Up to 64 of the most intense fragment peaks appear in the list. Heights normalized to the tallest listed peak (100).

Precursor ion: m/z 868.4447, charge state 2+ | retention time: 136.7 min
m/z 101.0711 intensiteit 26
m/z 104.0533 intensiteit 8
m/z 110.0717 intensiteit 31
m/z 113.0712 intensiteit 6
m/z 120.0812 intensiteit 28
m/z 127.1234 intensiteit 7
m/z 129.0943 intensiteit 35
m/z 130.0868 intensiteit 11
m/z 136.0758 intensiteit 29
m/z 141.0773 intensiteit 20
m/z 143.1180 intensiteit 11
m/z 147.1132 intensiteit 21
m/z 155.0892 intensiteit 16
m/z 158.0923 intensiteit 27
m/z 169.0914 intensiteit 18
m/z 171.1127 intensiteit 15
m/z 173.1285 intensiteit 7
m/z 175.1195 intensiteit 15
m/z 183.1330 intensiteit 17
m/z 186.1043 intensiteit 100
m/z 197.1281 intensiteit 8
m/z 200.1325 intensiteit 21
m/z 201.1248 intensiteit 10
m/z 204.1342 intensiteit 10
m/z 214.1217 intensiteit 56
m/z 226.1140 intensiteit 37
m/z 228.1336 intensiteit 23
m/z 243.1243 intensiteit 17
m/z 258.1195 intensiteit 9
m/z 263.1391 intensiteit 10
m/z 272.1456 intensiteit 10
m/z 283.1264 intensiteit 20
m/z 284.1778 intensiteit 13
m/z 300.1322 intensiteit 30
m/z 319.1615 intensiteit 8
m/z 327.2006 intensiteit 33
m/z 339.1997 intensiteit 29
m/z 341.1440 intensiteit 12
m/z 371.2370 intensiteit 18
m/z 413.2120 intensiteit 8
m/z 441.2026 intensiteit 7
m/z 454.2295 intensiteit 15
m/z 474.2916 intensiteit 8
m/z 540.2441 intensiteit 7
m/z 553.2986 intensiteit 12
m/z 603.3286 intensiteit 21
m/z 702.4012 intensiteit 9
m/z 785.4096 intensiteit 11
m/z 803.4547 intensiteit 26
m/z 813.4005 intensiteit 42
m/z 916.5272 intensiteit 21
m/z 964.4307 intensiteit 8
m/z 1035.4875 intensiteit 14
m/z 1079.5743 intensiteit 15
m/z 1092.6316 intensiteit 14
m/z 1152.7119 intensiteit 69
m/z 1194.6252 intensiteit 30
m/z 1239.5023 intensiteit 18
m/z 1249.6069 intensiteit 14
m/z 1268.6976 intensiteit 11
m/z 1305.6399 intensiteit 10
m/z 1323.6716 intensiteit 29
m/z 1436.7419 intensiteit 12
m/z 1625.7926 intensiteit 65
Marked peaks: 147.1132: y1 | 474.2916: y4 | 603.3286: y5 | 702.4012: y6 | 803.4547: y7 | 916.5272: y8 | 1194.6252: y10 | 1323.6716: y11 | 1436.7419: y12 | 300.1322: b3 | 413.2120: b4 | 130.0868: y1-NH3 | 1305.6399: y11-H2O | 158.0923: a2 | 136.0758: Imm-Y
Call: NANLEDYLTVEDLVK (99%)
Modified residues: none; Bond coverage: 9 of 14; From protein: Alpha-L-fucosidase (FUCA2, E1BS94); Species: Gallus gallus; Residues whose order the peaks leave open: N1-N3, D6-Y7, D12-V14

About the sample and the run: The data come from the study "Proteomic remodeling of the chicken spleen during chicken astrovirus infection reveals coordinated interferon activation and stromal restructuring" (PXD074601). The biological material was derived from Gallus gallus. Recorded for this sample: strain: specific-pathogen-free White Leghorn; material: spleen; time: 4 days post-infection. Proteolysis was carried out with trypsin. Data acquired on Q Exactive.